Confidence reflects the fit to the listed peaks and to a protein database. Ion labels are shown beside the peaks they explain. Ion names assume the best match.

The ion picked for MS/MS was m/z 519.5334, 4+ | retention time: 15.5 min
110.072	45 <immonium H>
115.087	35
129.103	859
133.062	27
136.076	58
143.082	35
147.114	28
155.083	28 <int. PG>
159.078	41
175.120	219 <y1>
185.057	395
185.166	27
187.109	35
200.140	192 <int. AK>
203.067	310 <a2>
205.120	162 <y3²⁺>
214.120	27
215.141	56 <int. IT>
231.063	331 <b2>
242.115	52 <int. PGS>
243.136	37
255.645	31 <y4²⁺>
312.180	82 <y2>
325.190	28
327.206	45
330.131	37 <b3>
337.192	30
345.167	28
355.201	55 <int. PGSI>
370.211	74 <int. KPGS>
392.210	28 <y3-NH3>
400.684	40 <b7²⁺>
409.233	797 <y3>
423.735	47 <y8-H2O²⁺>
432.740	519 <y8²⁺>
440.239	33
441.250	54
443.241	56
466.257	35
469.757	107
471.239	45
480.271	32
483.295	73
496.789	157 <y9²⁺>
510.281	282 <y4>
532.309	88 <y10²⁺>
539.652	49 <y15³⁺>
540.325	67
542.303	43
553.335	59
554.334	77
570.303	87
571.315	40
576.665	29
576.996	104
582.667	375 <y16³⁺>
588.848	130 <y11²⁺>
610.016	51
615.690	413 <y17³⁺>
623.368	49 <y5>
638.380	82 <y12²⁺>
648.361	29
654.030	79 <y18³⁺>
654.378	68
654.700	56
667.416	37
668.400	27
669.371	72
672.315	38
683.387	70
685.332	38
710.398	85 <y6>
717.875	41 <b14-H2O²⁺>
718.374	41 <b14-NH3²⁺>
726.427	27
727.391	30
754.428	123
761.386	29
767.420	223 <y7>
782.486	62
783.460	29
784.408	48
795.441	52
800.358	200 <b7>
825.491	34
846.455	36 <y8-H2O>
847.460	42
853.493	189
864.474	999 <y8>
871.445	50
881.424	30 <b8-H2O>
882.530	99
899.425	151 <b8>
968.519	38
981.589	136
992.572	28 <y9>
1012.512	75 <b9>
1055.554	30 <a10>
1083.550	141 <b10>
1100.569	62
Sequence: DDVERGQVLAKPGSITPHR (confidence 99%)
Formula: C88H147N29O29
Monoisotopic mass: 2074.0919 Da
Share of listed intensity explained: 62%
Cleavages seen: 16 of 18

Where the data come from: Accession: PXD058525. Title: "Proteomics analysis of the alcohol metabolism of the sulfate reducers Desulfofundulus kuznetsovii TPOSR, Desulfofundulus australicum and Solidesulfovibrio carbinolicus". Recorded for this sample: material: cells; genotype: wild type; treatment: electron donor: methanol; dose: 20 mM; medium: sulfate basal medium with cobalt and vitamin B12; time: mid-exponential phase. Proteins were cut into peptides with trypsin. Acquired on Orbitrap Exploris 480 with HCD.